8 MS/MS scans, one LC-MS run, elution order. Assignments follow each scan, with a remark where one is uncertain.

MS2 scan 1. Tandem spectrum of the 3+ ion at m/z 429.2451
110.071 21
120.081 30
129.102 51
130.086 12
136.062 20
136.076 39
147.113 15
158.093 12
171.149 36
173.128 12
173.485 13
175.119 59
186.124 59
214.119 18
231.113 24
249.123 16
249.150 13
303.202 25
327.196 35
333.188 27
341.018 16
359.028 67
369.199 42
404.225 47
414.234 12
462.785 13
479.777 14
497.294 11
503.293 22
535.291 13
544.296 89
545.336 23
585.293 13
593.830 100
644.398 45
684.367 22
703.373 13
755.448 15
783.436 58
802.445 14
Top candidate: VVERVAEVAASR, 0.99
PTMs: none; Mass error: -1.2 ppm; From protein: Aldo/keto reductase (K1I37_06040, T0BQW0); Location: 252-263; Precursor neutral mass: 1284.713 Da
Fragment matches:
593.830	y11++
544.296	y10++
175.119	y1
783.436	b7
404.225	y4
171.149	a2
333.188	y3
503.293	y5
802.445	y8
479.777	y9++
535.291	y10-H2O++
703.373	y7
158.093	y1-NH3

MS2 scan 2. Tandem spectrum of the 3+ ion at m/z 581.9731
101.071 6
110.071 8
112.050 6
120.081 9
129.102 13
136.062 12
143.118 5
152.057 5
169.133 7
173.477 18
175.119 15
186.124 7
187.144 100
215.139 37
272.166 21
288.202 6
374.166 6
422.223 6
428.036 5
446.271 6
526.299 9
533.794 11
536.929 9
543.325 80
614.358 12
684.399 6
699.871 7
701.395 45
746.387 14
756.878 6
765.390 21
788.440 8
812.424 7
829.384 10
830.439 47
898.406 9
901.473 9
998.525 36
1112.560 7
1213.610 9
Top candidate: TLMGKTNPAESAPGTIR, 0.99
PTMs: none; Mass error: -0.6 ppm; From protein: Nucleoside diphosphate kinase (ndk, A0A9E6ZJF5); Location: 80-96; Precursor neutral mass: 1742.897 Da
Fragment matches:
187.144	a2
543.325	y5
830.439	y8
701.395	y7
215.139	b2
998.525	y10
765.390	y15++
272.166	y5++
175.119	y1
746.387	b7
614.358	y6
526.299	y5-NH3
1213.610	y12
901.473	y9
812.424	y8-H2O
699.871	y14++
186.124	y3-H2O++
1112.560	y11
288.202	y2
422.223	b8++
446.271	y4
756.878	y15-NH3++

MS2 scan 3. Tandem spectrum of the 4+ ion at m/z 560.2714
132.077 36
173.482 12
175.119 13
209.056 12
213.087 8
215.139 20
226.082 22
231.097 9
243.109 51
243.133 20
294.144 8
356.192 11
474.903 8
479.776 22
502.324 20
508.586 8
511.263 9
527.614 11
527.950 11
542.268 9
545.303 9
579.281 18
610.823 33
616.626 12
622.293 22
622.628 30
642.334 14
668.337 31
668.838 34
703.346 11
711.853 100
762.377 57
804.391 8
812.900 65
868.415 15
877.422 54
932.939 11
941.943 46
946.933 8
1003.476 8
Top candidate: NQIEETTSDFDREKLQER, 0.99
PTMs: none; Mass error: +0.2 ppm; From protein: Chaperonin GroEL (groL, T0BTI8); Location: 349-366; Precursor neutral mass: 2237.056 Da
Fragment matches:
711.853	y11++
812.900	y13++
762.377	y12++
877.422	y14++
243.109	b2
941.943	y15++
668.838	y10++ isotope
610.823	y9++
668.337	y10++
226.082	b2-NH3
479.776	y7++
243.133	int(IE)
215.139	int(IE-CO)
868.415	y14-H2O++
175.119	y1
356.192	b3
703.346	y11-NH3++
932.939	y15-H2O++
231.097	int(ET)
545.303	y4
542.268	y13+++
508.586	y12+++
474.903	y11+++
213.087	int(ET-H2O)
804.391	y13-NH3++

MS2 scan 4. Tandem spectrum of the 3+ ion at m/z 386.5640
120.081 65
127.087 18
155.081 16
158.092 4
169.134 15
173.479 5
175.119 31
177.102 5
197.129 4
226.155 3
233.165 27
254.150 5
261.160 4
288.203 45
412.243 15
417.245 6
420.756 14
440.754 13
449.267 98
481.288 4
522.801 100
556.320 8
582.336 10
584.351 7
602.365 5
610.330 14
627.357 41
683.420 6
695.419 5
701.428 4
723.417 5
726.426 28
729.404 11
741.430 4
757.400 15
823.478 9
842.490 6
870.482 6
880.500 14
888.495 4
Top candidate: IFGPVARELR, 0.99
PTMs: none; Mass error: -1.3 ppm; From protein: Large ribosomal subunit protein uL14 (rplN, T0D825); Location: 98-107; Precursor neutral mass: 1156.670 Da
Fragment matches:
522.801	y9++
449.267	y8++
120.081	Imm-F
288.203	y2
627.357	y5-NH3
175.119	y1
726.426	y6-NH3
233.165	a2
127.087	int(GP-CO)
155.081	int(GP)
169.134	int(PV-CO)
412.243	y7-NH3++
880.500	y8-NH3
420.756	y7++
440.754	y8-NH3++
823.478	y7-NH3
556.320	y4-NH3
870.482	b8
842.490	a8
417.245	y3
254.150	int(GPV)
158.092	y1-NH3
197.129	int(PV)
261.160	b2

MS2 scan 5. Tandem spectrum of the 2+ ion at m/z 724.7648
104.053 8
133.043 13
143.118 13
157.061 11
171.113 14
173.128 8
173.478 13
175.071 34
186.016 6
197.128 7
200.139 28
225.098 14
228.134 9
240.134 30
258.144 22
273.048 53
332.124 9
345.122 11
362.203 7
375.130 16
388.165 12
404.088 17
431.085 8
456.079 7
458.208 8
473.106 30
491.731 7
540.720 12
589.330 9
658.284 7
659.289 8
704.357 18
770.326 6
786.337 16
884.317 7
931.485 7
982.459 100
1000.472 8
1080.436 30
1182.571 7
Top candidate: NIC(+57.02)PSC(+57.02)IAEMSS(+79.97), 0.85; alternatively NIC(+57.02)PSC(+57.02)IAEMS(+79.97)S, 0.05
PTMs: carbamidomethylation on C3, carbamidomethylation on C6 and phosphorylation on S12; Mass error: -2.2 ppm; From protein: AbrB/MazE/SpoVT family DNA-binding domain-containing protein (K1I37_01260, T0CAR1); Location: 68-79; Precursor neutral mass: 1447.515 Da
Fragment matches for the first candidate:
273.048	y2
175.071	y2-H3PO4
200.139	a2
404.088	y3
133.043	Imm-C(cam)
388.165	b3
345.122	int(C(+57.02)PS)
228.134	b2
332.124	int(AEM)
104.053	Imm-M
458.208	int(IC(+57.02)PS)
658.284	int(PSC(+57.02)IAE)
186.016	y1

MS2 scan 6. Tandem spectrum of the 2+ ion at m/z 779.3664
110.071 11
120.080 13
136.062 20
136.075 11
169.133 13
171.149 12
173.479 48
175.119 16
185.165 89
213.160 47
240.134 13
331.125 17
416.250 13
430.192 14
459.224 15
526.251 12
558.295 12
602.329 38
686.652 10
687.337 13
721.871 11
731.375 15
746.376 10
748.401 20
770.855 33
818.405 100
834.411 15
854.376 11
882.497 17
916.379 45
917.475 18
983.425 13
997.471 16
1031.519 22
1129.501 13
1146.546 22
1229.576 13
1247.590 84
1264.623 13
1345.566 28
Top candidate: LVTDNVSEWSS(+79.97)LK, 0.55; alternatively LVTDNVSEWS(+79.97)SLK, 0.45
From protein: Ribonuclease J (rnj, A0A9E7CT60); Location: 490-502; Precursor neutral mass: 1556.718 Da
Fragment matches for the first candidate:
818.405	y7-H3PO4
185.165	a2
1247.590	y11-H3PO4
213.160	b2
916.379	y7
602.329	y5-H3PO4
770.855	p-NH3++
1345.566	y11
1146.546	y10-H3PO4
1031.519	y9-H3PO4
917.475	y8-H3PO4
331.125	int(TDN)
731.375	y6-H3PO4
430.192	int(VTDN)
416.250	y4-H3PO4
1129.501	y9
526.251	b5-NH3

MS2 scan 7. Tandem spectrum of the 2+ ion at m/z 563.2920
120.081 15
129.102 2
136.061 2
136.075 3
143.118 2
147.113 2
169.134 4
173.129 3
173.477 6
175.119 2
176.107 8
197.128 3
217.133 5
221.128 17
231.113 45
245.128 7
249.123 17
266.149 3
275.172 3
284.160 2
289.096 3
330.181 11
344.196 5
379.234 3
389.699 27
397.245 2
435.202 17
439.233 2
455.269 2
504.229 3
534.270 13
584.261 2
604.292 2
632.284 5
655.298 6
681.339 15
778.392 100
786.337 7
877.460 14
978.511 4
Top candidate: FTVPFVC(+57.02)GAK, 0.99
PTMs: carbamidomethylation on C7; Mass error: +0.5 ppm; From protein: Pyridoxal 5'-phosphate synthase subunit PdxS (pdxS, T0CEH5); Location: 121-130; Precursor neutral mass: 1124.569 Da
Fragment matches:
778.392	y7
231.113	b2-H2O
389.699	y7++
435.202	y4
249.123	b2
221.128	a2
120.081	Imm-F
681.339	y6
877.460	y8
534.270	y5
330.181	b3-H2O
245.128	int(PF)
217.133	int(PF-CO)
344.196	int(VPF)
632.284	int(PFVC(+57.02)GA)
169.134	int(VP-CO)
978.511	y9
289.096	int(C(+57.02)GA)
275.172	y3
504.229	int(PFVC(+57.02))
197.128	int(VP)
439.233	y8++
129.102	y1-H2O
147.113	y1

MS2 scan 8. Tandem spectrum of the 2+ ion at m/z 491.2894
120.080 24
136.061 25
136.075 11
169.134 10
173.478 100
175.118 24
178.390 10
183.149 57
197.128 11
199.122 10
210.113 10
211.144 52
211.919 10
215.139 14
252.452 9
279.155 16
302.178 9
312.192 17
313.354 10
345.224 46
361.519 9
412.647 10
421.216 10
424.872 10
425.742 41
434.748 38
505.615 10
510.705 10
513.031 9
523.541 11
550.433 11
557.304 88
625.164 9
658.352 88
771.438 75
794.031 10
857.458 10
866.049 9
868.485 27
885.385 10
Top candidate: LPLTPDGLR, 0.99
PTMs: none; Mass error: -1.3 ppm; From protein: Fructose-6-phosphate aldolase (fsa, T0DT74); Location: 87-95; Precursor neutral mass: 980.564 Da
Fragment matches:
658.352	y6
557.304	y5
771.438	y7
183.149	a2
211.144	b2
345.224	y3
425.742	y8-H2O++
434.748	y8++
868.485	y8
175.118	y1
312.192	int(PLT)
279.155	y5++
215.139	int(LT)
197.128	int(LT-H2O)

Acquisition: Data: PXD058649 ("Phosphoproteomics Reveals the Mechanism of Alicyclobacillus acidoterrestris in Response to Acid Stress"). Taxonomy: Alicyclobacillus acidoterrestris. Cells ground in liquid nitrogen, lysed in urea buffer, TCA precipitated, trypsin digested, reduced and alkylated; phosphopeptides enriched; LC-MS/MS on Q Exactive HF. The sample: material: cells; medium: AAM medium. Proteolytic enzyme: trypsin. Run on Q Exactive HF, fragmented with HCD.